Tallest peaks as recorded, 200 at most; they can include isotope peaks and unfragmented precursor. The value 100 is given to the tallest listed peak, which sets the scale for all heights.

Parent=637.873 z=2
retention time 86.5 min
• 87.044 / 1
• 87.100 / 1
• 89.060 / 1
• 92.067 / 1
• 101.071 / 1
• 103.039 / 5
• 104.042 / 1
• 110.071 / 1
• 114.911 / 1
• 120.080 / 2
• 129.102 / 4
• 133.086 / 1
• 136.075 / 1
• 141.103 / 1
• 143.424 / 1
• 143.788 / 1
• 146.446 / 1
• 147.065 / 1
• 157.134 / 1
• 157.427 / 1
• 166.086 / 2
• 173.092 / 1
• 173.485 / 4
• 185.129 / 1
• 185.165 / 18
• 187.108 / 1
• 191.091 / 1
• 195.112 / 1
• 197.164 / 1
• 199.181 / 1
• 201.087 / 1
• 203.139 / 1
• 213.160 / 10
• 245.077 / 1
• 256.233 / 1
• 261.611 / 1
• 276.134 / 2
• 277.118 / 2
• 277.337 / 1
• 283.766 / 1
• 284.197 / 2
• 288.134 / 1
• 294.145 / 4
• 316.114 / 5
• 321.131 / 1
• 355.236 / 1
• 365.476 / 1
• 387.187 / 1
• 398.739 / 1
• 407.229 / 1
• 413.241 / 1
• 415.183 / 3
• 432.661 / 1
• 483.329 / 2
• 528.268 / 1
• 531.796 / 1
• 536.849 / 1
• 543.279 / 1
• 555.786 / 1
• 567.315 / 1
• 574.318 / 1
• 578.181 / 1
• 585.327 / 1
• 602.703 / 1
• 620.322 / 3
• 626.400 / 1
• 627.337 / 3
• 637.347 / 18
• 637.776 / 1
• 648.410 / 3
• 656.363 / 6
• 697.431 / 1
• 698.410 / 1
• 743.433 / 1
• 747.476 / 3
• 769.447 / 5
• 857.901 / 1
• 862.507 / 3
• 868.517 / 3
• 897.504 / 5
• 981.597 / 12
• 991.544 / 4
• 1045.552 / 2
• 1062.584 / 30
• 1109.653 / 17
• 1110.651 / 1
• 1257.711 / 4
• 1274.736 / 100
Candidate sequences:
* VIAEDVKLLQF, 99%
Mods: none; Chemical formula: C60H99N13O17; Theoretical neutral mass: 1273.7282 Da; Source protein: DNA-directed RNA polymerase II subunit RPB1 (POLR2A, P24928); Precursor neutral mass: 1273.731 Da; Stretches of unproven order: V1-I2, K7-L8
Fragment assignments: immonium Q at 101.071 | immonium F at 120.080 | internal-IA-CO at 157.134 | y1 at 166.086 | internal-AE-CO at 173.092 | internal-IA at 185.129 | a2 at 185.165 | internal-AE at 201.087 | b2 at 213.160 | internal-ED at 245.077 | y2-H2O at 276.134 | y2-NH3 at 277.118 | b3 at 284.197 | y2 at 294.145 | internal-AED at 316.114 | internal-LLQ at 355.236 | y3 at 407.229 | b4 at 413.241 | internal-AEDV at 415.183 | internal-KLLQ at 483.329 | b5 at 528.268 | y9^2 at 531.796 | b6 at 627.337 | y5 at 648.410 | y6 at 747.476 | y7 at 862.507 | b8 at 868.517 | b9 at 981.597 | y8 at 991.544 | y9-NH3 at 1045.552 | y9 at 1062.584 | b10 at 1109.653 | b10 13C at 1110.651 | precursor at 1274.736

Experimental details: The sample was sourced from Homo sapiens. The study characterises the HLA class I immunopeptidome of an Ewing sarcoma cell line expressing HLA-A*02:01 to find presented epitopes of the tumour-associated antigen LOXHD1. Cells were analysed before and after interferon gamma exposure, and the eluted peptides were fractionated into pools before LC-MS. Sample details: run type: fraction series; strain: SK-N-MC expressing HLA-A*02:01; material: cells; health: Ewing sarcoma; treatment: untreated; extract: HLA class I peptides (bb7.2 immunoprecipitation); fraction: 4. The peptides were measured without protease digestion. Analysis was carried out on Orbitrap Fusion.